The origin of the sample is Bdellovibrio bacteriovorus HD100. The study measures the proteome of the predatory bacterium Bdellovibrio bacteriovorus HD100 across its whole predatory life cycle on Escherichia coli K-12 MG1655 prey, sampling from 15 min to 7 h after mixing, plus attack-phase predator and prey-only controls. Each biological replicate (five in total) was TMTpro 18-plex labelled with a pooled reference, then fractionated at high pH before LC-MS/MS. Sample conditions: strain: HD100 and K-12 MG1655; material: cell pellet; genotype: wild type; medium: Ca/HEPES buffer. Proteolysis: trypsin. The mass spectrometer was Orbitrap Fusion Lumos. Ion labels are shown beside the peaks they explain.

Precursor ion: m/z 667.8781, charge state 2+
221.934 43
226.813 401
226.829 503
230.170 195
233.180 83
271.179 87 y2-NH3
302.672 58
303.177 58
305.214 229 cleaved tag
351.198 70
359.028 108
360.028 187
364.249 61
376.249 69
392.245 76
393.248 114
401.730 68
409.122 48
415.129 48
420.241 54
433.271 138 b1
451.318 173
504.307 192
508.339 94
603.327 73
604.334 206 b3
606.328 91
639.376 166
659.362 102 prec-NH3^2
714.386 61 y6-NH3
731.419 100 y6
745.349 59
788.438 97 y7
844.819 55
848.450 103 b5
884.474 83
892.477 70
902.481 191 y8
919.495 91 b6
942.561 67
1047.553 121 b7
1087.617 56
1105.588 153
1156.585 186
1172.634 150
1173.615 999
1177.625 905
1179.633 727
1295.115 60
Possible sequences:
1) (tmtpro)-QNGPFAQIR (99%)
Modifications: a TMTpro tag on the N-terminus | Formula: C53[13C]7H96N16[15N]2O16 | Calculated monoisotopic mass: 1333.7427 Da | Mass error: -0.8 ppm | Bonds covered: 6 of 8 | Source protein: Penicillin-binding protein (Bd2460, Q6MKD9) | Species: Bdellovibrio bacteriovorus | Precursor neutral mass: 1333.742 Da | Order taken from the database: P4-F5, I8-R9